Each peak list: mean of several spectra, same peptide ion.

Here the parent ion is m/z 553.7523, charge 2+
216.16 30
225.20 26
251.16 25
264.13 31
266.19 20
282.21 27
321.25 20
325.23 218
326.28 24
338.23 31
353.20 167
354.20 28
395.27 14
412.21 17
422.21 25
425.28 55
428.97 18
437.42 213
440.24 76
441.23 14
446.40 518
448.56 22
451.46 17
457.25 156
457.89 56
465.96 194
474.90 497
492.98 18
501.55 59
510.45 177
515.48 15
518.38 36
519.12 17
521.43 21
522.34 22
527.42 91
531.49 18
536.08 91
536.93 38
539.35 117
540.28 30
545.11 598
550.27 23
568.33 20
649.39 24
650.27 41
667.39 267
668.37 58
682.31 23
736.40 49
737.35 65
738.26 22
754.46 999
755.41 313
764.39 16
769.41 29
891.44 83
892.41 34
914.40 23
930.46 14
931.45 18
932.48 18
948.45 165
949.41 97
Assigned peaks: 338.23 (y2) | 425.28 (y3) | 539.35 (y4) | 667.39 (y5) | 754.46 (y6) | 891.44 (y7) | 446.40 (y7^2+) | 948.45 (y8) | 474.90 (y8^2+) | 510.45 (y9^2+) | 216.16 (b3) | 353.20 (b4) | 440.24 (b5) | 568.33 (b6) | 682.31 (b7) | 769.41 (b8) | 932.48 (b9) | 321.25 (y2-NH3) | 522.34 (y4-NH3) | 649.39 (y5-H2O) | 650.27 (y5-NH3) | 736.40 (y6-H2O) | 737.35 (y6-NH3) | 437.42 (y7-H2O^2+) | 465.96 (y8-H2O^2+) | 422.21 (b5-H2O) | 550.27 (b6-H2O) | 914.40 (b9-H2O) | 325.23 (a4) | 545.11 (parent-H2O^2+) | 354.20 (b4 iso1) | 441.23 (b5 iso1) | 668.37 (y5 iso1) | 738.26 (y6-NH3 iso1) | 755.41 (y6 iso1) | 892.41 (y7 iso1) | 949.41 (y8 iso1)
Assignment: SAGHSQNSYR 0.99
Elemental formula: C44H67N17O17
Intensity explained: 85%
Backbone bonds with an ion: 9 of 9
Species: Escherichia coli

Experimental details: The biological material was derived from Escherichia coli. MS/MS fragmentation: HCD. Expect fragment mass errors of up to 0.5 m/z.